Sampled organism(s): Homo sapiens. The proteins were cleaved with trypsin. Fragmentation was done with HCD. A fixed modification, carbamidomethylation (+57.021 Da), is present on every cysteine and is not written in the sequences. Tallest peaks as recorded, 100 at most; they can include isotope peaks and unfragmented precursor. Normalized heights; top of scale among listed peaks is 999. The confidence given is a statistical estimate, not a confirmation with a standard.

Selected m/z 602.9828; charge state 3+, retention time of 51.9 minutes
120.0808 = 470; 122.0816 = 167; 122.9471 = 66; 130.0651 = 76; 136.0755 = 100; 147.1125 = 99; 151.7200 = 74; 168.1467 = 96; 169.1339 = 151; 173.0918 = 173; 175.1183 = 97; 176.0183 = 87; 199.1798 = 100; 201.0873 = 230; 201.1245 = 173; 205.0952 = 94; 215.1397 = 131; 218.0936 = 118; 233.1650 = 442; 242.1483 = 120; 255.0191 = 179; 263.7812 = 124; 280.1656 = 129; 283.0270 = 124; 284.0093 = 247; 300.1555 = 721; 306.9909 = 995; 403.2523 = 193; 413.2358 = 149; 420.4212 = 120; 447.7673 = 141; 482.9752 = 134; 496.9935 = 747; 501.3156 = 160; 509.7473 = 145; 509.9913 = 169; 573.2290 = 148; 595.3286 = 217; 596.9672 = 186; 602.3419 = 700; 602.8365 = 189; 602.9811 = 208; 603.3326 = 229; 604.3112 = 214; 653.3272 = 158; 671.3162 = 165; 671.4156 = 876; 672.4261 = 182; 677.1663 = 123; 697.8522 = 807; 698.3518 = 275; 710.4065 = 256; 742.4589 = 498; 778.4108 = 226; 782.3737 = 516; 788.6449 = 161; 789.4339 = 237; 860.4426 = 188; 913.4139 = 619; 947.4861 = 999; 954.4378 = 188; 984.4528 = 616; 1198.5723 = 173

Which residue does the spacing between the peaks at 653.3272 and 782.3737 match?
Here the gap is 129.0465, a match for glutamate (E) with its residue mass of 129.0426.

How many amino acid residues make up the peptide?
16 amino acid residues.

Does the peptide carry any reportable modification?
No, none.

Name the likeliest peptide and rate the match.
AEVIPVTLAMENTYQK 0.99

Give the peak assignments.
147.11 (y(1)); 653.33 (y(5)); 782.37 (y(6)); 913.41 (y(7)); 984.45 (y(8)); 1198.57 (y(10)); 697.85 (y(12)^2); 201.09 (b(2)); 300.16 (b(3)); 413.24 (b(4)); 710.41 (b(7)); 173.09 (a(2)); 596.97 (p-H2O^3); 602.98 (p^3); 136.08 (imm(Y)); 698.35 (y(12)^2 M+1)

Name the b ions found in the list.
b2, b3, b4 and b7.

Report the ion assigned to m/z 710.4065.
It is b(7) at m/z 710.4065: the first 7 residues (AEVIPVT), charge 1+.

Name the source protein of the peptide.
Very large A-kinase anchor protein (CRYBG3, Q68DQ2), residues 1705 to 1720.

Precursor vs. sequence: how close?
The m/z calculates to 602.9817, so the error is +1.8 ppm.